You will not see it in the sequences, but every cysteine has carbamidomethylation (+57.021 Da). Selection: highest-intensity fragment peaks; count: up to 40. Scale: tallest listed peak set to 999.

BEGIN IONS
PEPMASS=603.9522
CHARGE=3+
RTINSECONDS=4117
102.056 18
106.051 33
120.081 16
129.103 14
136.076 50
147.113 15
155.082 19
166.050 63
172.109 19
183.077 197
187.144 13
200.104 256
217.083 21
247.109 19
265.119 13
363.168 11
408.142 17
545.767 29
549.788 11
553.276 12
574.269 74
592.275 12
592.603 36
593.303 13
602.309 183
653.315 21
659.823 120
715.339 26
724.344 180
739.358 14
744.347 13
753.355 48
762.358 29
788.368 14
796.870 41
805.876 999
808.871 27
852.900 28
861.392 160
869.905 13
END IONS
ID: AQYEDIANRSRAEAES (very high)
Explained intensity: 84%
Measured neutral mass: 1808.835 Da
Order not fixed by the main ion series: A7-E15
Annotated peaks: immonium E (102.056); y1 (106.051); immonium Y (136.076); a2 (172.109); b2-NH3 (183.077); b2 (200.104); y2-H2O (217.083); b3 (363.168); internal-YED (408.142); y10^2 (545.767); y11-H2O^2 (593.303); y11^2 (602.309); y12^2 (659.823); y13-H2O^2 (715.339); y13^2 (724.344); b13-NH3^2 (744.347); y14-H2O^2 (796.870); y14^2 (805.876); b15^2 (852.900); y15-NH3^2 (861.392); y15^2 (869.905)

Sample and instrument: The sample was prepared from Homo sapiens. Experimental condition: material: colorectal tissue, microdissected cells (FFPE); clinical group: adenoma. Fragmented by HCD.